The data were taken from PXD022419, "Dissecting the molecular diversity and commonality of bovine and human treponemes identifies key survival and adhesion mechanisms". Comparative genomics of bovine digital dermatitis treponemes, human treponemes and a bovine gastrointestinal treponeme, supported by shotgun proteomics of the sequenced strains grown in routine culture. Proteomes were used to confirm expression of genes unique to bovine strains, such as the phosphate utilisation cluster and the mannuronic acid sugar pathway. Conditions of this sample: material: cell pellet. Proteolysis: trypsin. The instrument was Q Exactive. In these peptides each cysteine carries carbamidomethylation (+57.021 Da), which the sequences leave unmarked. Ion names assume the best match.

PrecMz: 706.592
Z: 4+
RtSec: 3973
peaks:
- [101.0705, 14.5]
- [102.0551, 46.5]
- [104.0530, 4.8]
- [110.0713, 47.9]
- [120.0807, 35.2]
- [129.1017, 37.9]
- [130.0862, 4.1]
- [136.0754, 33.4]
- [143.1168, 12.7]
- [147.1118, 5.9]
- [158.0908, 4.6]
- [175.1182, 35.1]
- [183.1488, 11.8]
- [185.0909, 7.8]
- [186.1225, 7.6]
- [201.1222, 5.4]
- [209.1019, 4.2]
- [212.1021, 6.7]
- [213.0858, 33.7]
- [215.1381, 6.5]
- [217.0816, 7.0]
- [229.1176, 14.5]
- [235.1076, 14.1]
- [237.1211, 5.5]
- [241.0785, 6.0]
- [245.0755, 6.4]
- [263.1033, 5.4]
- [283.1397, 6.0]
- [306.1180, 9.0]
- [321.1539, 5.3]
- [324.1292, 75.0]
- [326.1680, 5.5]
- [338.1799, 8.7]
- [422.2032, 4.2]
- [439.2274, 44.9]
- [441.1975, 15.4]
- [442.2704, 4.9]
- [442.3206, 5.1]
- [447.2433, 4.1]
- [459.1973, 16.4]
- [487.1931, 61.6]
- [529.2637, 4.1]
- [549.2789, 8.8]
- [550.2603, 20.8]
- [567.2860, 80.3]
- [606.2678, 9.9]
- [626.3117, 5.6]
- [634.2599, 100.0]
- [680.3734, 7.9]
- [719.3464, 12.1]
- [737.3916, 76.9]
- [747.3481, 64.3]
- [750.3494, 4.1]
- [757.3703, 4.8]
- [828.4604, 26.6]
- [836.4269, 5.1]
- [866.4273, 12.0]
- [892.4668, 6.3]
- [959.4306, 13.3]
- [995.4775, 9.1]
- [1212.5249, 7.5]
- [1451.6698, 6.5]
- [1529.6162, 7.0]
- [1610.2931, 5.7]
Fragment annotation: {"634.26": "b5", "567.29": "y4", "737.39": "y6", "324.13": "b3", "747.35": "b6", "487.19": "b4", "110.07": "imm. H", "102.06": "imm. E", "439.23": "y3", "120.08": "imm. F", "175.12": "y1", "213.09": "internal-PD", "136.08": "imm. Y", "550.26": "y4-NH3", "459.20": "a4", "441.20": "internal-PDLD", "229.12": "internal-DL", "101.07": "imm. Q", "959.43": "b8", "719.35": "a6", "866.43": "y7", "606.27": "a5", "995.48": "y8", "306.12": "b3-H2O", "549.28": "y4-H2O", "338.18": "y2", "680.37": "y5", "185.09": "internal-PD-CO", "186.12": "internal-GK", "217.08": "internal-DE-CO", "245.08": "internal-DE", "626.31": "internal-PDLDGK", "326.17": "internal-IPD", "201.12": "internal-DL-CO", "321.15": "y2-NH3", "158.09": "y1-NH3", "422.20": "y3-NH3", "209.10": "internal-AH"}
Top hit: DAHYFIPDLDGKVELDEEGLQTYR, confident, 99%
Modified residues: none | Formula: C126H187N31O43 | Monoisotopic mass: 2822.3399 Da | Matched intensity: 82% | Protein: AAA-ATPase-like domain-containing protein (HMPREF9195_00984, A0AA87NUX5)